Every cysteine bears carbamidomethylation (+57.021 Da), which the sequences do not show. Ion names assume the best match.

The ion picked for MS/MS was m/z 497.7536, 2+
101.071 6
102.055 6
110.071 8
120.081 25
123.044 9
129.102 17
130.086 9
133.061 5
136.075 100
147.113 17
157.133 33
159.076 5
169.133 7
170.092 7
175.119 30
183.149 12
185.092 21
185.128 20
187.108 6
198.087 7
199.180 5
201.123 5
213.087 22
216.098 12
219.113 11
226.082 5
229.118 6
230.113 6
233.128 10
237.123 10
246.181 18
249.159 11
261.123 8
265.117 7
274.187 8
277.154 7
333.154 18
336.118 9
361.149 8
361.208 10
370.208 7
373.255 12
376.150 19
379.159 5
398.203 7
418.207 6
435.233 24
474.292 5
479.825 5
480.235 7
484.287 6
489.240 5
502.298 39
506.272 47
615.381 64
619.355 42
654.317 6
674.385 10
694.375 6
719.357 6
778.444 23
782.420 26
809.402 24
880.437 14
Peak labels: 136.075 is imm Y | 175.119 is y(1) | 185.092 is a(2) | 213.087 is b(2) | 376.150 is b(3) | 418.207 is y(3)-NH3 | 435.233 is y(3) | 506.272 is y(4) | 619.355 is y(5) | 782.420 is y(6)
Leading candidate: DPYLAPYR
ID confidence: 0.98
Could also be: none
Theoretical neutral mass: 993.4920 Da
Precursor error: +0.7 ppm
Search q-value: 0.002
Specificity: one end was not made by the enzyme

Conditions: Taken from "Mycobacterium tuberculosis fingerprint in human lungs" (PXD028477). Species listed for the study: Homo sapiens and Mycobacterium tuberculosis H37Rv. Proof-of-concept study testing whether pulmonary tuberculosis can be diagnosed from exhaled breath condensate (EBC) by detecting Mycobacterium tuberculosis lipids, lipoarabinomannan and proteins. Label-free proteomics compared individual EBCs from smear-positive adult TB patients and culture- or smear-positive children with healthy adults, healthy children and adults with bacterial pneumonia, and followed some children during anti-TB treatment. Experimental condition: material: exhaled breath condensate; extract: total protein, trypsin digest. Enzyme used for proteolysis: trypsin. The mass spectrometer was Q Exactive HF-X.